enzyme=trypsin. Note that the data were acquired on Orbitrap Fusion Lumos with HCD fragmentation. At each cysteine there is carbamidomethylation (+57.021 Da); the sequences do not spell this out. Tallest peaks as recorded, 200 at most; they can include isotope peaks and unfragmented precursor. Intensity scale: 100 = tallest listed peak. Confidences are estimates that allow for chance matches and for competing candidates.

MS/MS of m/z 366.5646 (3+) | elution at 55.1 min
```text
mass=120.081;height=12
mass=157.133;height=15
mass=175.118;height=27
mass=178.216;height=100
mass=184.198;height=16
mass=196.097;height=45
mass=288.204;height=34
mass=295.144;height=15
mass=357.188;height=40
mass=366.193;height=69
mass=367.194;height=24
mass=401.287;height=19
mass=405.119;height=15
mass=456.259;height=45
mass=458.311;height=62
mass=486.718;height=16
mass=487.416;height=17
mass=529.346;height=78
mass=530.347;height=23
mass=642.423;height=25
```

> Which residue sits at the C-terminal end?
Residue: arginine (R).

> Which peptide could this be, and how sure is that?
#1 NK[GG]VLAGILR (0.99)

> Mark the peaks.
mz,ion
529.346,y5
458.311,y4
456.259,b3
357.188,b2
288.204,y2
175.118,y1
642.423,y6
530.347,y5 13C
401.287,y3

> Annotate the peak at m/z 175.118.
m/z 175.118 is due to y1, that is, the last residue (R), charge 1+.